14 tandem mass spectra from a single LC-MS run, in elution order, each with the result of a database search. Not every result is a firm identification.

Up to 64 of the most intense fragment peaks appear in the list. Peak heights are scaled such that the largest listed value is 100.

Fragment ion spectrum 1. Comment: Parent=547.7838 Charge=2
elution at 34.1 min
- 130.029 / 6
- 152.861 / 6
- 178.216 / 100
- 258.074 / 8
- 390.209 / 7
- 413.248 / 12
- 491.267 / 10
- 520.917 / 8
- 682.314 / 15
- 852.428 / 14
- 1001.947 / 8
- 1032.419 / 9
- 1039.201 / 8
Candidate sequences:
* K[GG]GLYEGTGR: probable
Peak labels:
- 130.029 / 6 ?
- 152.861 / 6 ?
- 178.216 / 100 ?
- 258.074 / 8 ?
- 390.209 / 7 y4
- 413.248 / 12 b3
- 491.267 / 10 ?
- 520.917 / 8 ?
- 682.314 / 15 y6
- 852.428 / 14 y8
- 1001.947 / 8 ?
- 1032.419 / 9 ?
- 1039.201 / 8 ?

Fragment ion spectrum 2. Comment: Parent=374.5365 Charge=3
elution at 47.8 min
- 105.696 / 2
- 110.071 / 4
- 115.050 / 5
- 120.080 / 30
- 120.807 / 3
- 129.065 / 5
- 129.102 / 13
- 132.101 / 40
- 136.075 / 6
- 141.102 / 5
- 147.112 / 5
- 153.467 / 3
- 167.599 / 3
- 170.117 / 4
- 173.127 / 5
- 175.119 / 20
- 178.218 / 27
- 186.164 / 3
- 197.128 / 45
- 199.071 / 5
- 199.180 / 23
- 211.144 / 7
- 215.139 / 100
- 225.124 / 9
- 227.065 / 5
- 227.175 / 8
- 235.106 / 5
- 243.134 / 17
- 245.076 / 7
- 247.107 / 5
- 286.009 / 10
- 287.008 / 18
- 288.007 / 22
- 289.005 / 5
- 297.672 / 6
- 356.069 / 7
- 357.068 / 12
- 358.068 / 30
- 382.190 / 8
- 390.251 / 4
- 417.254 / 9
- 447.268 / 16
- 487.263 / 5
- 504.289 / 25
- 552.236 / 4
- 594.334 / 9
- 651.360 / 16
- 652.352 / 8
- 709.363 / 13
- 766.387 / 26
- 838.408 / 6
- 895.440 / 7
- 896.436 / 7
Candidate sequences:
* ILEDFSK[GG]R: confident
Peak labels:
- 105.696 / 2 ?
- 110.071 / 4 ?
- 115.050 / 5 ?
- 120.080 / 30 imm. F
- 120.807 / 3 ?
- 129.065 / 5 ?
- 129.102 / 13 ?
- 132.101 / 40 ?
- 136.075 / 6 ?
- 141.102 / 5 ?
- 147.112 / 5 ?
- 153.467 / 3 ?
- 167.599 / 3 ?
- 170.117 / 4 ?
- 173.127 / 5 ?
- 175.119 / 20 y1
- 178.218 / 27 ?
- 186.164 / 3 ?
- 197.128 / 45 ?
- 199.071 / 5 ?
- 199.180 / 23 a2
- 211.144 / 7 ?
- 215.139 / 100 ?
- 225.124 / 9 ?
- 227.065 / 5 ?
- 227.175 / 8 b2
- 235.106 / 5 ?
- 243.134 / 17 ?
- 245.076 / 7 ?
- 247.107 / 5 ?
- 286.009 / 10 ?
- 287.008 / 18 ?
- 288.007 / 22 ?
- 289.005 / 5 ?
- 297.672 / 6 ?
- 356.069 / 7 ?
- 357.068 / 12 ?
- 358.068 / 30 ?
- 382.190 / 8 ?
- 390.251 / 4 ?
- 417.254 / 9 y2
- 447.268 / 16 ?
- 487.263 / 5 y3-NH3
- 504.289 / 25 y3
- 552.236 / 4 ?
- 594.334 / 9 ?
- 651.360 / 16 y4
- 652.352 / 8 ?
- 709.363 / 13 ?
- 766.387 / 26 y5
- 838.408 / 6 ?
- 895.440 / 7 y6
- 896.436 / 7 y6 13C

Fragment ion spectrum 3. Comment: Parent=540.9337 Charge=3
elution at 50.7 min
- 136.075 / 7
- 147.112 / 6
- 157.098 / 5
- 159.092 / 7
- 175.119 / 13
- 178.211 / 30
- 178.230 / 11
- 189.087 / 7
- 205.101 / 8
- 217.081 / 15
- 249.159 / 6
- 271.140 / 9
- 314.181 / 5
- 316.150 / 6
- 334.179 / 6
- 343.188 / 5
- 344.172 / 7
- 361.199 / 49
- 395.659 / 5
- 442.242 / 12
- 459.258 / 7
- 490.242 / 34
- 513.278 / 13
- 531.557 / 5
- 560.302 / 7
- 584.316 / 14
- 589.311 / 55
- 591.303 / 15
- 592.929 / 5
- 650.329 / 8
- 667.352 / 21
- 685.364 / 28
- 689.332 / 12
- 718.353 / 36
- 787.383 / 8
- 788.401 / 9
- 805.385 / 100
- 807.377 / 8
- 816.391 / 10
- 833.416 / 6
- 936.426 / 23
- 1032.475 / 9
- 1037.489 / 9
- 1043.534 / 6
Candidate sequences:
* AK[GG]QAATMSEVEWR: confident
Peak labels:
- 136.075 / 7 ?
- 147.112 / 6 ?
- 157.098 / 5 ?
- 159.092 / 7 imm. W
- 175.119 / 13 y1
- 178.211 / 30 ?
- 178.230 / 11 ?
- 189.087 / 7 internal-SE-CO
- 205.101 / 8 ?
- 217.081 / 15 internal-SE
- 249.159 / 6 ?
- 271.140 / 9 internal-QAA
- 314.181 / 5 b2
- 316.150 / 6 internal-SEV
- 334.179 / 6 b6-H2O 2+
- 343.188 / 5 b6 2+
- 344.172 / 7 y2-NH3
- 361.199 / 49 y2
- 395.659 / 5 ?
- 442.242 / 12 b3
- 459.258 / 7 ?
- 490.242 / 34 y3
- 513.278 / 13 b4
- 531.557 / 5 ?
- 560.302 / 7 ?
- 584.316 / 14 b5
- 589.311 / 55 y4
- 591.303 / 15 ?
- 592.929 / 5 ?
- 650.329 / 8 ?
- 667.352 / 21 b6-H2O
- 685.364 / 28 b6
- 689.332 / 12 ?
- 718.353 / 36 y5
- 787.383 / 8 y6-H2O
- 788.401 / 9 ?
- 805.385 / 100 y6
- 807.377 / 8 ?
- 816.391 / 10 ?
- 833.416 / 6 ?
- 936.426 / 23 y7
- 1032.475 / 9 b9
- 1037.489 / 9 ?
- 1043.534 / 6 ?

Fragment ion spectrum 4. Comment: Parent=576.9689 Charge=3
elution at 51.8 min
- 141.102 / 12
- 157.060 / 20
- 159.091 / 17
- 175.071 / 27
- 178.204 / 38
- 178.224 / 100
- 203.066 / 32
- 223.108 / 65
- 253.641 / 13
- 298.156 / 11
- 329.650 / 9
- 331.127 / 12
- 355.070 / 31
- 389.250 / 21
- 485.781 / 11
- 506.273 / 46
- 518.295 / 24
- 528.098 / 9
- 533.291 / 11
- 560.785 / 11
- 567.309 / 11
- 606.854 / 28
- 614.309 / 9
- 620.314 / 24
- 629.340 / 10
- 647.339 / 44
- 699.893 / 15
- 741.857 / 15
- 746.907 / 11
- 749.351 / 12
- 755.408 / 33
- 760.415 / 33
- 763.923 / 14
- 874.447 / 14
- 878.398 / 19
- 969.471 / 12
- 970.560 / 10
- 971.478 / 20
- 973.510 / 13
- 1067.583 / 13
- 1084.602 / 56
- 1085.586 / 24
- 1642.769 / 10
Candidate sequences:
* SDQWKPLNLEEK[GG]K: possible
* SDQWKPLNLEEKK[GG]: possible
Same sequence; the site is what is uncertain.
Peak labels for the leading candidate:
- 141.102 / 12 ?
- 157.060 / 20 ?
- 159.091 / 17 imm. W
- 175.071 / 27 a2
- 178.204 / 38 ?
- 178.224 / 100 ?
- 203.066 / 32 b2
- 223.108 / 65 ?
- 253.641 / 13 ?
- 298.156 / 11 ?
- 329.650 / 9 ?
- 331.127 / 12 b3
- 355.070 / 31 ?
- 389.250 / 21 y2
- 485.781 / 11 ?
- 506.273 / 46 ?
- 518.295 / 24 y3
- 528.098 / 9 ?
- 533.291 / 11 ?
- 560.785 / 11 ?
- 567.309 / 11 ?
- 606.854 / 28 y9 2+
- 614.309 / 9 ?
- 620.314 / 24 ?
- 629.340 / 10 ?
- 647.339 / 44 y4
- 699.893 / 15 y10 2+
- 741.857 / 15 ?
- 746.907 / 11 ?
- 749.351 / 12 ?
- 755.408 / 33 y11-NH3 2+
- 760.415 / 33 y5
- 763.923 / 14 y11 2+
- 874.447 / 14 ?
- 878.398 / 19 ?
- 969.471 / 12 b8
- 970.560 / 10 ?
- 971.478 / 20 ?
- 973.510 / 13 ?
- 1067.583 / 13 y8-NH3
- 1084.602 / 56 y8
- 1085.586 / 24 ?
- 1642.769 / 10 ?

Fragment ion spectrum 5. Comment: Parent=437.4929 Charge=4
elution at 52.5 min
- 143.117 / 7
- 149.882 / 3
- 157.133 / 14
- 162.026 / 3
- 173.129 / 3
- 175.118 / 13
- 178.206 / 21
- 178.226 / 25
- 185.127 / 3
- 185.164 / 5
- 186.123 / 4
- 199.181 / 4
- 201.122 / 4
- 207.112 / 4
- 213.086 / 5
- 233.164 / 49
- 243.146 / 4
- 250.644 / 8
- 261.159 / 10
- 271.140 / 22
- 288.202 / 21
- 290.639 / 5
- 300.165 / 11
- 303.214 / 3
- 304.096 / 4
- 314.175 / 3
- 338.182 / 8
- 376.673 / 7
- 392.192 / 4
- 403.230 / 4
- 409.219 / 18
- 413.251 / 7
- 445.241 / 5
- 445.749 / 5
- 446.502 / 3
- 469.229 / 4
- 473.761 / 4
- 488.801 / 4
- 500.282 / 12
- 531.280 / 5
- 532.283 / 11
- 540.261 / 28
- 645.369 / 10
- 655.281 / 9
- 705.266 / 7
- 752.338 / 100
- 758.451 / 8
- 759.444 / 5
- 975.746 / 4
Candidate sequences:
* TVK[GG]HPTLLQDPDLR: probable
Peak labels:
- 143.117 / 7 ?
- 149.882 / 3 ?
- 157.133 / 14 ?
- 162.026 / 3 ?
- 173.129 / 3 a2
- 175.118 / 13 y1
- 178.206 / 21 ?
- 178.226 / 25 ?
- 185.127 / 3 ?
- 185.164 / 5 ?
- 186.123 / 4 ?
- 199.181 / 4 ?
- 201.122 / 4 b2
- 207.112 / 4 ?
- 213.086 / 5 ?
- 233.164 / 49 ?
- 243.146 / 4 ?
- 250.644 / 8 y4 2+
- 261.159 / 10 ?
- 271.140 / 22 ?
- 288.202 / 21 y2
- 290.639 / 5 ?
- 300.165 / 11 ?
- 303.214 / 3 ?
- 304.096 / 4 ?
- 314.175 / 3 ?
- 338.182 / 8 ?
- 376.673 / 7 ?
- 392.192 / 4 ?
- 403.230 / 4 y3
- 409.219 / 18 ?
- 413.251 / 7 ?
- 445.241 / 5 ?
- 445.749 / 5 ?
- 446.502 / 3 ?
- 469.229 / 4 ?
- 473.761 / 4 ?
- 488.801 / 4 ?
- 500.282 / 12 y4
- 531.280 / 5 ?
- 532.283 / 11 ?
- 540.261 / 28 ?
- 645.369 / 10 ?
- 655.281 / 9 ?
- 705.266 / 7 ?
- 752.338 / 100 ?
- 758.451 / 8 ?
- 759.444 / 5 ?
- 975.746 / 4 ?

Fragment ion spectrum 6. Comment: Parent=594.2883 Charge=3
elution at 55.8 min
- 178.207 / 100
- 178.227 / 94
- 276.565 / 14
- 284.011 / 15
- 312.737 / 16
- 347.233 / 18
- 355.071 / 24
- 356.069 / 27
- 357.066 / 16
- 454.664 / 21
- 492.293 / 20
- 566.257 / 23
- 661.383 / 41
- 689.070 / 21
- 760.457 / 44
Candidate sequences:
* C[Carbamidomethyl]C[Carbamidomethyl]QGK[GG]C[Carbamidomethyl]IVNSISLK: probable
Peak labels:
- 178.207 / 100 ?
- 178.227 / 94 ?
- 276.565 / 14 ?
- 284.011 / 15 ?
- 312.737 / 16 ?
- 347.233 / 18 y3
- 355.071 / 24 ?
- 356.069 / 27 ?
- 357.066 / 16 ?
- 454.664 / 21 b6 2+
- 492.293 / 20 ?
- 566.257 / 23 ?
- 661.383 / 41 y6
- 689.070 / 21 ?
- 760.457 / 44 y7

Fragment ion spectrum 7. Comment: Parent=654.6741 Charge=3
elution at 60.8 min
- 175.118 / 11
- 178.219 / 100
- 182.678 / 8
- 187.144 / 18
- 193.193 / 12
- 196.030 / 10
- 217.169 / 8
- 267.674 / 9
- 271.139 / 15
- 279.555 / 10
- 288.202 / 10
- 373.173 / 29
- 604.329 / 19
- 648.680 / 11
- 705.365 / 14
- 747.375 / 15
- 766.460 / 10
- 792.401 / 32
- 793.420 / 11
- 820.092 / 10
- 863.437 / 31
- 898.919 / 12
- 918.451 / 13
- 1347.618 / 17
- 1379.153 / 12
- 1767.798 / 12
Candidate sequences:
* TLK[GG]AQNSELASTANMLR: probable
Peak labels:
- 175.118 / 11 y1
- 178.219 / 100 ?
- 182.678 / 8 ?
- 187.144 / 18 a2
- 193.193 / 12 ?
- 196.030 / 10 ?
- 217.169 / 8 ?
- 267.674 / 9 ?
- 271.139 / 15 ?
- 279.555 / 10 ?
- 288.202 / 10 y2
- 373.173 / 29 ?
- 604.329 / 19 y5
- 648.680 / 11 p-H2O 3+
- 705.365 / 14 y6
- 747.375 / 15 ?
- 766.460 / 10 ?
- 792.401 / 32 y7
- 793.420 / 11 ?
- 820.092 / 10 ?
- 863.437 / 31 y8
- 898.919 / 12 ?
- 918.451 / 13 ?
- 1347.618 / 17 ?
- 1379.153 / 12 ?
- 1767.798 / 12 ?

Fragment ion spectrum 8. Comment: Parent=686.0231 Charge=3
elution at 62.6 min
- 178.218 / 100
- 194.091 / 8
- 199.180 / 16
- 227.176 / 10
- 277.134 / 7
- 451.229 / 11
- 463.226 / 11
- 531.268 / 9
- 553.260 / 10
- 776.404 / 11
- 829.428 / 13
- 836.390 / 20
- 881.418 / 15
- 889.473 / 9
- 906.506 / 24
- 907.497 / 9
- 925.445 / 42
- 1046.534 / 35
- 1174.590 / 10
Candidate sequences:
* AELHPVELK[GG]PFQDYQK: probable
Peak labels:
- 178.218 / 100 ?
- 194.091 / 8 ?
- 199.180 / 16 ?
- 227.176 / 10 ?
- 277.134 / 7 y4 2+
- 451.229 / 11 b4
- 463.226 / 11 y7 2+
- 531.268 / 9 ?
- 553.260 / 10 y4
- 776.404 / 11 b7
- 829.428 / 13 ?
- 836.390 / 20 ?
- 881.418 / 15 ?
- 889.473 / 9 b8
- 906.506 / 24 ?
- 907.497 / 9 ?
- 925.445 / 42 y7
- 1046.534 / 35 ?
- 1174.590 / 10 ?

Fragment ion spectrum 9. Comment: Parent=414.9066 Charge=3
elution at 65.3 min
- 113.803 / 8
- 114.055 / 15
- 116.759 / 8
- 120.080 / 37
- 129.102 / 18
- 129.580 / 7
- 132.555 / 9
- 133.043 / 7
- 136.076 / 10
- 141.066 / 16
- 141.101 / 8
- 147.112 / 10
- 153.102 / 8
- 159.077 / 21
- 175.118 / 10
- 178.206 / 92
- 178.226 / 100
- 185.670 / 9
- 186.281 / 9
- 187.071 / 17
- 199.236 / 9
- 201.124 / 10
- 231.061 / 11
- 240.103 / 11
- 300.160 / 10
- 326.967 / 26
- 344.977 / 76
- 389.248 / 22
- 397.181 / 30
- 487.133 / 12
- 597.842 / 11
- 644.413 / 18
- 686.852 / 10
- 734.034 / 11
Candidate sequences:
* GEADILAALK[GG]K: possible
* ADLINNLGTIAK: unlikely
Another sequence also explains some of the peaks.
Peak labels for the leading candidate:
- 113.803 / 8 ?
- 114.055 / 15 ?
- 116.759 / 8 ?
- 120.080 / 37 ?
- 129.102 / 18 y1-H2O
- 129.580 / 7 ?
- 132.555 / 9 ?
- 133.043 / 7 ?
- 136.076 / 10 ?
- 141.066 / 16 ?
- 141.101 / 8 ?
- 147.112 / 10 y1
- 153.102 / 8 ?
- 159.077 / 21 a2
- 175.118 / 10 ?
- 178.206 / 92 ?
- 178.226 / 100 ?
- 185.670 / 9 ?
- 186.281 / 9 ?
- 187.071 / 17 b2
- 199.236 / 9 ?
- 201.124 / 10 ?
- 231.061 / 11 ?
- 240.103 / 11 ?
- 300.160 / 10 ?
- 326.967 / 26 ?
- 344.977 / 76 ?
- 389.248 / 22 y2
- 397.181 / 30 ?
- 487.133 / 12 ?
- 597.842 / 11 ?
- 644.413 / 18 y5
- 686.852 / 10 ?
- 734.034 / 11 ?

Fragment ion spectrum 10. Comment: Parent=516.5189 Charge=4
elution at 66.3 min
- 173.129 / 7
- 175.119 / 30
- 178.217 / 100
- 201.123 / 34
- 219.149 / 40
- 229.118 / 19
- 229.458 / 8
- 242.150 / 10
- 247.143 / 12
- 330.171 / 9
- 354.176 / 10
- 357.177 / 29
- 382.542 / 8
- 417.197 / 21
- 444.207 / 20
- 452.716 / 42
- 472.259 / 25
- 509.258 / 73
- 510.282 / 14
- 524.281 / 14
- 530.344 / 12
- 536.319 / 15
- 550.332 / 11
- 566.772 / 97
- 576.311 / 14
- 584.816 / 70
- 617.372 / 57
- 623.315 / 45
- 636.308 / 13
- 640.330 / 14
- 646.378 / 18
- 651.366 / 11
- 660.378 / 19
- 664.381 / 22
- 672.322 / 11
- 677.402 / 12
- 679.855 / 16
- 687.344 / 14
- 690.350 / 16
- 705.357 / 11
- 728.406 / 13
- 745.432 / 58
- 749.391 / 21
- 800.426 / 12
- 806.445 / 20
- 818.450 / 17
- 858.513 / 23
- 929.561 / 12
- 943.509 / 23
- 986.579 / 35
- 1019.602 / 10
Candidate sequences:
* EGK[GG]LYLIDLAGSEDNRR: probable
Peak labels:
- 173.129 / 7 ?
- 175.119 / 30 y1
- 178.217 / 100 ?
- 201.123 / 34 ?
- 219.149 / 40 ?
- 229.118 / 19 ?
- 229.458 / 8 ?
- 242.150 / 10 internal-LAG
- 247.143 / 12 ?
- 330.171 / 9 ?
- 354.176 / 10 ?
- 357.177 / 29 internal-DLAG
- 382.542 / 8 ?
- 417.197 / 21 y7 2+
- 444.207 / 20 y8-NH3 2+
- 452.716 / 42 y8 2+
- 472.259 / 25 ?
- 509.258 / 73 y9 2+
- 510.282 / 14 ?
- 524.281 / 14 b4-H2O
- 530.344 / 12 ?
- 536.319 / 15 ?
- 550.332 / 11 ?
- 566.772 / 97 y10 2+
- 576.311 / 14 internal-GK[GG]LY
- 584.816 / 70 ?
- 617.372 / 57 ?
- 623.315 / 45 y11 2+
- 636.308 / 13 ?
- 640.330 / 14 ?
- 646.378 / 18 ?
- 651.366 / 11 ?
- 660.378 / 19 ?
- 664.381 / 22 ?
- 672.322 / 11 ?
- 677.402 / 12 ?
- 679.855 / 16 y12 2+
- 687.344 / 14 b5-H2O
- 690.350 / 16 ?
- 705.357 / 11 b5
- 728.406 / 13 ?
- 745.432 / 58 ?
- 749.391 / 21 ?
- 800.426 / 12 b6-H2O
- 806.445 / 20 ?
- 818.450 / 17 ?
- 858.513 / 23 ?
- 929.561 / 12 ?
- 943.509 / 23 ?
- 986.579 / 35 ?
- 1019.602 / 10 ?

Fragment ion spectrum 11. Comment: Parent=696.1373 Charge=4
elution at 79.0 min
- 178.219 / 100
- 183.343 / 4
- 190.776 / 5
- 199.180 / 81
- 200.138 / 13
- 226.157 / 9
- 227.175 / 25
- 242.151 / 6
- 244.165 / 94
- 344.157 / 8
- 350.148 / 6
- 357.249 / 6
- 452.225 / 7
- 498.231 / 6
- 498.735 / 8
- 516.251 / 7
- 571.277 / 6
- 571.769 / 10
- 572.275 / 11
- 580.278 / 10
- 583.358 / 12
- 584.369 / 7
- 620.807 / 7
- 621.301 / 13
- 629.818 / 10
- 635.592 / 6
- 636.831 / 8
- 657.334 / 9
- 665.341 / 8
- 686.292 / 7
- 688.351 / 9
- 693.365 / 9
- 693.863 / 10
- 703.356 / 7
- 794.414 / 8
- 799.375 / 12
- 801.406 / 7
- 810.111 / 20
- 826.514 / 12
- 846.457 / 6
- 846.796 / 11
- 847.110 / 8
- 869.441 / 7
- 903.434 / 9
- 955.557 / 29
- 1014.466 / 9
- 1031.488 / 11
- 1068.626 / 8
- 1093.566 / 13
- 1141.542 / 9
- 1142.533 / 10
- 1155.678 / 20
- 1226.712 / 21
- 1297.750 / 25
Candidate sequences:
* LIQPDHPQISQQVAASLEK[GG]NLIPK: probable
Peak labels:
- 178.219 / 100 ?
- 183.343 / 4 ?
- 190.776 / 5 ?
- 199.180 / 81 a2
- 200.138 / 13 ?
- 226.157 / 9 y2-H2O
- 227.175 / 25 b2
- 242.151 / 6 internal-IQ
- 244.165 / 94 y2
- 344.157 / 8 internal-SQQ
- 350.148 / 6 internal-PDH
- 357.249 / 6 y3
- 452.225 / 7 ?
- 498.231 / 6 ?
- 498.735 / 8 ?
- 516.251 / 7 ?
- 571.277 / 6 ?
- 571.769 / 10 ?
- 572.275 / 11 ?
- 580.278 / 10 ?
- 583.358 / 12 internal-K[GG]NLI
- 584.369 / 7 y5
- 620.807 / 7 ?
- 621.301 / 13 ?
- 629.818 / 10 ?
- 635.592 / 6 ?
- 636.831 / 8 ?
- 657.334 / 9 ?
- 665.341 / 8 ?
- 686.292 / 7 ?
- 688.351 / 9 ?
- 693.365 / 9 b12 2+
- 693.863 / 10 b12 2+ 13C
- 703.356 / 7 ?
- 794.414 / 8 ?
- 799.375 / 12 ?
- 801.406 / 7 ?
- 810.111 / 20 ?
- 826.514 / 12 y6
- 846.457 / 6 ?
- 846.796 / 11 b22 3+
- 847.110 / 8 ?
- 869.441 / 7 ?
- 903.434 / 9 ?
- 955.557 / 29 y7
- 1014.466 / 9 ?
- 1031.488 / 11 ?
- 1068.626 / 8 ?
- 1093.566 / 13 ?
- 1141.542 / 9 ?
- 1142.533 / 10 ?
- 1155.678 / 20 y9
- 1226.712 / 21 y10
- 1297.750 / 25 y11

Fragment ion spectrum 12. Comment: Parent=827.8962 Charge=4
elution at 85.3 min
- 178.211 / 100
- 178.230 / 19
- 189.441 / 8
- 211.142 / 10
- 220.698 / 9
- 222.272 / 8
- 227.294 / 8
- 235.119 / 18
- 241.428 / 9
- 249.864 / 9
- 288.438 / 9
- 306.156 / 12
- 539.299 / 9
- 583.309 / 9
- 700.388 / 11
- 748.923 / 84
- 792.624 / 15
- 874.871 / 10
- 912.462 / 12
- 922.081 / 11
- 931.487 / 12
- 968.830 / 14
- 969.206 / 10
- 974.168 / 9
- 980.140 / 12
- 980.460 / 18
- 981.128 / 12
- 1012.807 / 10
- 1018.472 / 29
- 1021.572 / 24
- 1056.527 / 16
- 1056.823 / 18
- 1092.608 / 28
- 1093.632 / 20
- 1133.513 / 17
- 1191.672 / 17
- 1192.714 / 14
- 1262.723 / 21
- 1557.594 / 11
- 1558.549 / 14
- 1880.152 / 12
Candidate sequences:
* AALDC[Carbamidomethyl]STSHLDEFYSDPHAVAGALK[GG]SYLR: probable
Peak labels:
- 178.211 / 100 ?
- 178.230 / 19 ?
- 189.441 / 8 ?
- 211.142 / 10 ?
- 220.698 / 9 ?
- 222.272 / 8 ?
- 227.294 / 8 ?
- 235.119 / 18 ?
- 241.428 / 9 ?
- 249.864 / 9 ?
- 288.438 / 9 ?
- 306.156 / 12 internal-PHA
- 539.299 / 9 ?
- 583.309 / 9 ?
- 700.388 / 11 y12 2+
- 748.923 / 84 y13 2+
- 792.624 / 15 ?
- 874.871 / 10 ?
- 912.462 / 12 ?
- 922.081 / 11 ?
- 931.487 / 12 y16 2+
- 968.830 / 14 ?
- 969.206 / 10 ?
- 974.168 / 9 ?
- 980.140 / 12 y25 3+
- 980.460 / 18 ?
- 981.128 / 12 ?
- 1012.807 / 10 ?
- 1018.472 / 29 y26 3+
- 1021.572 / 24 y8
- 1056.527 / 16 ?
- 1056.823 / 18 ?
- 1092.608 / 28 y9
- 1093.632 / 20 ?
- 1133.513 / 17 ?
- 1191.672 / 17 y10
- 1192.714 / 14 ?
- 1262.723 / 21 y11
- 1557.594 / 11 ?
- 1558.549 / 14 ?
- 1880.152 / 12 ?

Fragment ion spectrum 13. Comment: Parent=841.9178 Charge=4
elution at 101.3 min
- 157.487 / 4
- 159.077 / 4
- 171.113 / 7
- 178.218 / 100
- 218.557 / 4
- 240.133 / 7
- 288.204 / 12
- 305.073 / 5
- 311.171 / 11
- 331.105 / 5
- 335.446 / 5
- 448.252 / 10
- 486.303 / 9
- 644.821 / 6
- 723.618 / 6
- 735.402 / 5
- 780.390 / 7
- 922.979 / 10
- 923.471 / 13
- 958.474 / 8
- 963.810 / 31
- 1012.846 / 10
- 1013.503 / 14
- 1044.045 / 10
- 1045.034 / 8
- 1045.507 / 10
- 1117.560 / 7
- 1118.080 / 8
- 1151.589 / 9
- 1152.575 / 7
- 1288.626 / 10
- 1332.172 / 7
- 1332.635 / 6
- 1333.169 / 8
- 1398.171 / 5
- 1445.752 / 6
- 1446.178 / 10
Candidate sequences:
* GISAFPESDNLFK[GG]WVGTIHGAAGTVYEDLR: probable
Peak labels:
- 157.487 / 4 ?
- 159.077 / 4 ?
- 171.113 / 7 b2
- 178.218 / 100 ?
- 218.557 / 4 ?
- 240.133 / 7 b3-H2O
- 288.204 / 12 y2
- 305.073 / 5 ?
- 311.171 / 11 b4-H2O
- 331.105 / 5 ?
- 335.446 / 5 ?
- 448.252 / 10 ?
- 486.303 / 9 ?
- 644.821 / 6 y12 2+
- 723.618 / 6 ?
- 735.402 / 5 ?
- 780.390 / 7 y15 2+
- 922.979 / 10 y17 2+
- 923.471 / 13 ?
- 958.474 / 8 ?
- 963.810 / 31 y25 3+
- 1012.846 / 10 y26 3+
- 1013.503 / 14 ?
- 1044.045 / 10 y18 2+
- 1045.034 / 8 ?
- 1045.507 / 10 ?
- 1117.560 / 7 y19 2+
- 1118.080 / 8 ?
- 1151.589 / 9 y11
- 1152.575 / 7 ?
- 1288.626 / 10 y12
- 1332.172 / 7 y23 2+
- 1332.635 / 6 ?
- 1333.169 / 8 ?
- 1398.171 / 5 ?
- 1445.752 / 6 ?
- 1446.178 / 10 ?

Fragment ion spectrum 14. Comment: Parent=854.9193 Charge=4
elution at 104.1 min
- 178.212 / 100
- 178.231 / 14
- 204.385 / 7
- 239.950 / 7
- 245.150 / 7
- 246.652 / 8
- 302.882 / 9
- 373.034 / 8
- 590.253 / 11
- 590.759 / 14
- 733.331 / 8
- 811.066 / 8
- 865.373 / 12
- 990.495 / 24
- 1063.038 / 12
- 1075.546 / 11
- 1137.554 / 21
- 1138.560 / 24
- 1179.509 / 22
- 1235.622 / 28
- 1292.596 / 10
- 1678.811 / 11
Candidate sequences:
* AVDQHNAEAQDIFGK[GG]NLNSLFNNMEELIK: possible
Peak labels:
- 178.212 / 100 ?
- 178.231 / 14 ?
- 204.385 / 7 ?
- 239.950 / 7 ?
- 245.150 / 7 ?
- 246.652 / 8 ?
- 302.882 / 9 ?
- 373.034 / 8 ?
- 590.253 / 11 b11 2+
- 590.759 / 14 b11 2+ 13C
- 733.331 / 8 ?
- 811.066 / 8 ?
- 865.373 / 12 b8
- 990.495 / 24 y8
- 1063.038 / 12 y17 2+
- 1075.546 / 11 ?
- 1137.554 / 21 y9
- 1138.560 / 24 y9 13C
- 1179.509 / 22 b11
- 1235.622 / 28 ?
- 1292.596 / 10 b12
- 1678.811 / 11 ?

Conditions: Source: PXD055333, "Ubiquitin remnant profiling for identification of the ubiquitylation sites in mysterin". The sample was prepared from Homo sapiens. The sample: strain: HEK293T; material: cells; genotype: mysterin RING finger mutant (H4014N) overexpression; extract: K-ε-GG ubiquitin remnant peptide enrichment. Protein digestion was performed with trypsin. Spectra were acquired by HCD fragmentation; the instrument was Orbitrap Fusion Lumos.